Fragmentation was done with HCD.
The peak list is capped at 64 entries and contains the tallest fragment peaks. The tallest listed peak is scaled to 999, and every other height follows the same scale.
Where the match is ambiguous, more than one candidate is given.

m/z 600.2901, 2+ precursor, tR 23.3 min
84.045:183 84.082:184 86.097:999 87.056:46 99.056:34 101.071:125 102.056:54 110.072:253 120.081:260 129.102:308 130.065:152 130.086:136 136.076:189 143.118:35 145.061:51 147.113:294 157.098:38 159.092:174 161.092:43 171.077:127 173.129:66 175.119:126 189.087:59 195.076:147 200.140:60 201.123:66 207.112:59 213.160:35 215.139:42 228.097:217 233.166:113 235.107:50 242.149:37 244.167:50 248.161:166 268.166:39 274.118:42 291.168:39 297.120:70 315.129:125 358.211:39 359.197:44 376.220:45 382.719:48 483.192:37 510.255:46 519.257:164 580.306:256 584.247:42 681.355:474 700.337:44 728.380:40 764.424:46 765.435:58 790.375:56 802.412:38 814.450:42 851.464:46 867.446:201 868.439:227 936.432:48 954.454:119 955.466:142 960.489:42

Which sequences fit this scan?
GSTSWTGFQTK
Reliability: very high

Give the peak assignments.
y(1): 147.113
y(2): 248.161
y(3): 376.220
y(5): 580.306
y(6): 681.355
y(7): 867.446
y(8): 954.454
b(2): 145.061
y(1)-H2O: 129.102
y(1)-NH3: 130.086
y(3)-H2O: 358.211
y(3)-NH3: 359.197
y(9)-H2O^2: 519.257
b(3)-H2O: 228.097
b(4)-H2O: 315.129
imm Q-NH3: 84.045
imm K-NH3: 84.082
imm Q: 101.071
imm F: 120.081
imm W: 159.092
y(8) isotope: 955.466